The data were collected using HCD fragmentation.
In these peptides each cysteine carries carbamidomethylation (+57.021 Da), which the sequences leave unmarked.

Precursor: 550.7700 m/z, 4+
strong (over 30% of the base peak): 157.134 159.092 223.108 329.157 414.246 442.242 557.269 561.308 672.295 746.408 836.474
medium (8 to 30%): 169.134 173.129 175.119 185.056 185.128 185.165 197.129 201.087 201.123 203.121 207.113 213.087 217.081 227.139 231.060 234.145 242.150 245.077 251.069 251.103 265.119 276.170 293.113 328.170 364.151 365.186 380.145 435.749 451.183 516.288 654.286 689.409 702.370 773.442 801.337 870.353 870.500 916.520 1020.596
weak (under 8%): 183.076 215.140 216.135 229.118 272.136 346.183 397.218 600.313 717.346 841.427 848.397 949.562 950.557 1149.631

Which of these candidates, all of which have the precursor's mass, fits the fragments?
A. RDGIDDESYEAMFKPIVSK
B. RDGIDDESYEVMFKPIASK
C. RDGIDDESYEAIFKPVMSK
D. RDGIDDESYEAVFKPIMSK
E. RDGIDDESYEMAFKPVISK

C, RDGIDDESYEAIFKPVMSK. Counting the matched b and y ions gives 10 for A, 10 for B, 14 for C, 11 for D and 9 for E.

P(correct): 99%
Explained peaks:
157.13,int(AI-CO)
169.13,int(PV-CO)
183.08,int(EA-H2O)
185.13,int(AI)
197.13,int(PV)
201.09,int(EA)
201.12,int(ID-CO)
216.14,y2-H2O
217.08,int(ES)
223.11,int(SY-CO)
229.12,int(ID)
231.06,int(DD)
234.15,y2
245.08,int(DE)
251.10,int(SY)
265.12,int(YE-CO)
272.14,b2
276.17,int(FK)
293.11,int(YE)
328.17,int(PVM)
329.16,b3
364.15,int(YEA)
365.19,y3
380.15,int(ESY)
414.25,a4
442.24,b4
451.18,int(SYEA)
557.27,b5
561.31,y5
654.29,b6-H2O
672.30,b6
689.41,y6
801.34,b7
836.47,y7
870.35,b8-H2O
949.56,y8
950.56,y8 M+1
1020.60,y9
1149.63,y10